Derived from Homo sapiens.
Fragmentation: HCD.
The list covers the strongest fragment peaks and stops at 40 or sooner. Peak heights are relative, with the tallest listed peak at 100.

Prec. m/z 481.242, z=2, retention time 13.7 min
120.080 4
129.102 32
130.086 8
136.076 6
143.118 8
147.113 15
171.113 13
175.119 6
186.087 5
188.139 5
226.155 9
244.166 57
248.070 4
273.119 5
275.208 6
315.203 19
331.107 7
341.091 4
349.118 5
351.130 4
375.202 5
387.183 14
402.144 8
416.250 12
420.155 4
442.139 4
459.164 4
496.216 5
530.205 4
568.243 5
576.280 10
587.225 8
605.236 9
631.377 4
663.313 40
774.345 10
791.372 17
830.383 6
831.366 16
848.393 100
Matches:
1. IGQSC(+57.02)TAPK: 0.99
PTMs: carbamidomethylation on C5
Elemental formula: C39H68N12O14S
Calculated mass: 960.4699 Da
Observed mass: 960.469 Da
Stretches of unproven order: none
Peak identities: 147.113 = y1 | 244.166 = y2 | 315.203 = y3 | 416.250 = y4 | 576.280 = y5 | 663.313 = y6 | 791.372 = y7 | 848.393 = y8 | 171.113 = b2 | 129.102 = y1-H2O | 130.086 = y1-NH3 | 226.155 = y2-H2O | 774.345 = y7-NH3 | 387.183 = y7-H2O²⁺ | 830.383 = y8-H2O | 831.366 = y8-NH3 | 143.118 = a2 | 186.087 = internal GQ | 248.070 = internal SC(+57.02) | 273.119 = internal GQS | 331.107 = internal SC(+57.02)T-H2O | 349.118 = internal SC(+57.02)T | 420.155 = internal SC(+57.02)TA